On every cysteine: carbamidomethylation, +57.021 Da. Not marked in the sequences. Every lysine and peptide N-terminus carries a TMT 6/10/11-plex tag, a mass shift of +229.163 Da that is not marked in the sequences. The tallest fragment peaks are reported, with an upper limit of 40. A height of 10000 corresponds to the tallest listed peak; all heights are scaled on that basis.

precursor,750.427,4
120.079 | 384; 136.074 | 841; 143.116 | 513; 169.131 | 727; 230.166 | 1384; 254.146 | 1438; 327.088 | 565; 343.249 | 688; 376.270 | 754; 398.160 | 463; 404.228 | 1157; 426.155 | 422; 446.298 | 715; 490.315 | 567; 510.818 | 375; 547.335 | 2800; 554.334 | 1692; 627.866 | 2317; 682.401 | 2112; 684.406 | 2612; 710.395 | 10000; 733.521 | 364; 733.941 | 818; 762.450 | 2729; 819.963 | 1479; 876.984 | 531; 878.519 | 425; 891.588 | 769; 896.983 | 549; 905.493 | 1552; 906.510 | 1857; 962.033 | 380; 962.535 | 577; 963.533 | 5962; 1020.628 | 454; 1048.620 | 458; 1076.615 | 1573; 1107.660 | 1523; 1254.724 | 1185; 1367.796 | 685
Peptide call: IFGYPVGIIGNN[Deamidated]GVLFSESAKK
Certainty: 0.98
Runners-up: none close
Monoisotopic mass: 2997.7148 Da
Explained intensity: 93%
Bonds covered: 19 of 21
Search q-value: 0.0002
Protein match: Methylcrotonoyl-CoA carboxylase beta chain, mitochondrial (Mccc2, Q3ULD5)
Location: 362-383
Neutral mass: 2997.679 Da
Residues the ladder does not order: P5-V6, S19-A20
Identified fragments: y1 at 376.270, y2 at 733.521, y4 at 891.588, y4++ at 446.298, y5 at 1020.628, y5++ at 510.818, y6 at 1107.660, y6++ at 554.334, y7 at 1254.724, y7++ at 627.866, y8 at 1367.796, y8++ at 684.406, y9++ at 733.941, y10++ at 762.450, y11++ at 819.963, y12++ at 876.984, y13++ at 905.493, y14++ at 962.033, b1 at 343.249, b2 at 490.315, b3 at 547.335, b4 at 710.395, b6 at 906.510, b7 at 963.533, b8 at 1076.615, y13-NH3++ at 896.983, a4 at 682.401, a6 at 878.519, a8 at 1048.620, internal PVG at 254.146, immonium F at 120.079, immonium Y at 136.074, intact tag at 230.166, y14++ M+1 at 962.535

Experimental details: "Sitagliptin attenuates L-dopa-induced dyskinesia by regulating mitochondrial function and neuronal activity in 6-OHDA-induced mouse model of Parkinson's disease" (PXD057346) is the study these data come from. The sample analysed here came from Mus musculus. Sample details: run type: fraction series; material: striatum; mixed conditions: vehicle + L-dopa and sitagliptin + L-dopa; fraction: fraction 05. The proteins were cleaved with trypsin. MS2 spectra: HCD, acquired on Orbitrap Exploris 240.